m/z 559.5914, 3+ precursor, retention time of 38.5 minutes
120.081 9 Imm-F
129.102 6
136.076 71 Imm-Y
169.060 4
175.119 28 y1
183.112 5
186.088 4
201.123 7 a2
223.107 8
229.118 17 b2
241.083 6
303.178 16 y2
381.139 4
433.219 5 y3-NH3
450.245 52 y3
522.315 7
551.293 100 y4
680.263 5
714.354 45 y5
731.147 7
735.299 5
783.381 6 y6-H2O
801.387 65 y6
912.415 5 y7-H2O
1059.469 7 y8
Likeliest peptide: LDK(+114.04)M(+15.99)EESYTFQR
ID confidence: 0.99
Mods: a diglycine remnant of ubiquitin on K3 and oxidation on M4
Molecular formula: C71H109N19O26S
Mass error: +0.7 ppm
Share of listed intensity explained: 88%
Bonds covered: 8 of 11
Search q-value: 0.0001
Protein: Protein mono-ADP-ribosyltransferase PARP9 (Parp9, Q8CAS9)
Protein's organism: Mus musculus

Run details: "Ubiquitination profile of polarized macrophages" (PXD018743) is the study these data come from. The sample under study is from Mus musculus. Sample conditions: material: macrophages; treatment: lipopolysaccharide; extract: K-ε-GG ubiquitin remnant peptide enrichment. Protein cleavage by trypsin. Precursors were fragmented using HCD; instrument: Q Exactive.